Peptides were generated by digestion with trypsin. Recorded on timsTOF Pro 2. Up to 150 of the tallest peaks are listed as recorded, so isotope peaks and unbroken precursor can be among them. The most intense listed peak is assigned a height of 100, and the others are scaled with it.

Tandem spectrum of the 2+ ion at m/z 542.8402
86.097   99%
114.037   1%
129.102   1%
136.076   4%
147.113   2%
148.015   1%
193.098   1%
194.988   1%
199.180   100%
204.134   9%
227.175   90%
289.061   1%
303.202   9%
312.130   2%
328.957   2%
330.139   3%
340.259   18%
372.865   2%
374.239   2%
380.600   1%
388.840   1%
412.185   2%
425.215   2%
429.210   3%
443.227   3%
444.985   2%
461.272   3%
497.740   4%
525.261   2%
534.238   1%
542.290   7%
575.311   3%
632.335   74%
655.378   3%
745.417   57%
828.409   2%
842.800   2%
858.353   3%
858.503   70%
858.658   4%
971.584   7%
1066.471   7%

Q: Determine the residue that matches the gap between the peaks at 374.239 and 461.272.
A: Taking the difference yields 87.033, in agreement with serine (S), residue mass 87.032.

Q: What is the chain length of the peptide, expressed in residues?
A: 11 amino acid residues.

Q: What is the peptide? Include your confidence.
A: ILLIGNSAVGK [99%]

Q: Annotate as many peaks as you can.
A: a2 at 199.18, immonium L/I at 86.10, b2 at 227.18, y7 at 632.34, y9 at 858.50, y8 at 745.42, b3 at 340.26, y2 at 204.13, y3 at 303.20, y10 at 971.58, y6 at 575.31, y5 at 461.27, internal GNSA at 330.14, y4 at 374.24, y1 at 147.11, y1-H2O at 129.10

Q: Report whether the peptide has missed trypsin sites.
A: Count: 0.

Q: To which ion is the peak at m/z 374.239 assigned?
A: m/z 374.239: y4, the last 4 residues (AVGK), charge 1+.

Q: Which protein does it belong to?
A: Chromosome undetermined scaffold_121, whole genome shotgun sequence (rab_A10, Q3SDI6), residues 13 to 23 (other genes whose proteins hold it: 3).